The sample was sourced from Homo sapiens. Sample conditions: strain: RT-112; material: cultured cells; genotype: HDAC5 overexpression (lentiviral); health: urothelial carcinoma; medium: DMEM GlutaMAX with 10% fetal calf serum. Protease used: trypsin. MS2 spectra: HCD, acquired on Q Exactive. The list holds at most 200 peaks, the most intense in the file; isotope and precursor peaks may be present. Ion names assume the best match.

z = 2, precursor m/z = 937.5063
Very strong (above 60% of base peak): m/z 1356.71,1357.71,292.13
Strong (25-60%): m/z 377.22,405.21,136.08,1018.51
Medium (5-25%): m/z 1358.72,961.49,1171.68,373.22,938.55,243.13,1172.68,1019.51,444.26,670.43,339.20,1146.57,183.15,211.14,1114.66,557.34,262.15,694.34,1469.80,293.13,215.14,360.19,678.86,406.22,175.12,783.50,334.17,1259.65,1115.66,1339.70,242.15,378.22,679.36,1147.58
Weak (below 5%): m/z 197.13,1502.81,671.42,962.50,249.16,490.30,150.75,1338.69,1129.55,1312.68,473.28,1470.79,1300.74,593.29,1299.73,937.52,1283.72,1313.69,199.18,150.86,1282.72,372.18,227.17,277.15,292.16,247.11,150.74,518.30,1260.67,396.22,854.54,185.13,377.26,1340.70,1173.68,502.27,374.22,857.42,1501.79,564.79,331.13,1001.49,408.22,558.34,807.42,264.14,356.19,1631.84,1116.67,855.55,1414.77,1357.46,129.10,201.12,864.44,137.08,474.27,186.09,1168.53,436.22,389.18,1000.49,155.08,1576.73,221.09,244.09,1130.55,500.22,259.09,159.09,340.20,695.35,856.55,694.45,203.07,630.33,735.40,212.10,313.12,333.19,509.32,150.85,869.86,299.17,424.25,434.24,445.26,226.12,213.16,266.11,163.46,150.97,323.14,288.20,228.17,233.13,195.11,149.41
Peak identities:
175.12,y(1) +R
262.15,y(2) +S
593.29,y(5) +TTE
694.34,y(6) +T
807.42,y(7) +L
864.44,y(8) +G
961.49,y(9) +P
1018.51,y(10) +G
1146.57,y(11) +Q
1259.65,y(12) +L
630.33,y(12)++
1356.71,y(13) +P
678.86,y(13)++
1469.80,y(14) +I
735.40,y(14)++
292.13,b(3) +AGY
405.21,b(4) +I
518.30,b(5) +I
1001.49,y(10)-NH3
1129.55,y(11)-NH3
564.79,y(11)-H2O++
1338.69,y(13)-H2O
1339.70,y(13)-NH3
264.14,a(3)
377.22,a(4)
490.30,a(5)
155.08,GP internal
183.15,IP-CO internal
186.09,QG internal
197.13,LT-H2O internal
199.18,II-CO internal
211.14,IP internal
212.10,GPG internal
215.14,LT internal
221.09,GY internal
227.17,II internal
242.15,LQ internal
249.16,YI-CO internal
277.15,YI internal
299.17,LQG internal
334.17,GYI internal
339.20,PLQ internal
396.22,PLQG internal
136.08,immonium Y
137.08,immonium Y 13C
293.13,b(3) 13C
340.20,PLQ internal 13C
378.22,a(4) 13C
406.22,b(4) 13C
679.36,y(13)++ 13C
695.35,y(6) 13C
962.50,y(9) 13C
1019.51,y(10) 13C
1130.55,y(11)-NH3 13C
1147.58,y(11) 13C
1340.70,y(13)-NH3 13C
1357.71,y(13) 13C
1358.72,y(13) 13C2
1470.79,y(14) 13C
Proposed sequence: AGYIIPLQGPGLTTTESR
Conf.: 99%
Could also be: none
PTMs: none | Formula: C83H136N22O27 | Share of listed intensity explained: 71% | Protein: Lysosomal alpha-glucosidase (GAA, P10253) | Species: Homo sapiens | Observed mass: 1872.998 Da